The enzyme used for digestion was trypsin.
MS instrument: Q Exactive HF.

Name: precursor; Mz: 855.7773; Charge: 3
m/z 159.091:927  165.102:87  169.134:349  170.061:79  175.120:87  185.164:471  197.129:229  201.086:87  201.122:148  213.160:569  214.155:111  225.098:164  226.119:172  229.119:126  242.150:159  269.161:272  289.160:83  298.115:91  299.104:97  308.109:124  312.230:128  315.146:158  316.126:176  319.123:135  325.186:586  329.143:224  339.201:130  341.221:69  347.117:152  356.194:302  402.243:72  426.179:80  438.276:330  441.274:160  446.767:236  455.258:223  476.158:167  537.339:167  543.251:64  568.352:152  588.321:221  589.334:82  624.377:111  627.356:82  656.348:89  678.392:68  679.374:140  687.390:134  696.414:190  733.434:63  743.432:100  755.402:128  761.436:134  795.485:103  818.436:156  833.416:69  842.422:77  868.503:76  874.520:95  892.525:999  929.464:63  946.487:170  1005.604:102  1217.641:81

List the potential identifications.
1. AEQLPQIYYIEGTLQMVWINR | 99%

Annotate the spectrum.
175.12  y1
289.16  y2
402.24  y3
588.32  y4
687.39  y5
818.44  y6
946.49  y7
1217.64  y10
201.09  b2
329.14  b3
929.46  y7-NH3
159.09  immonium W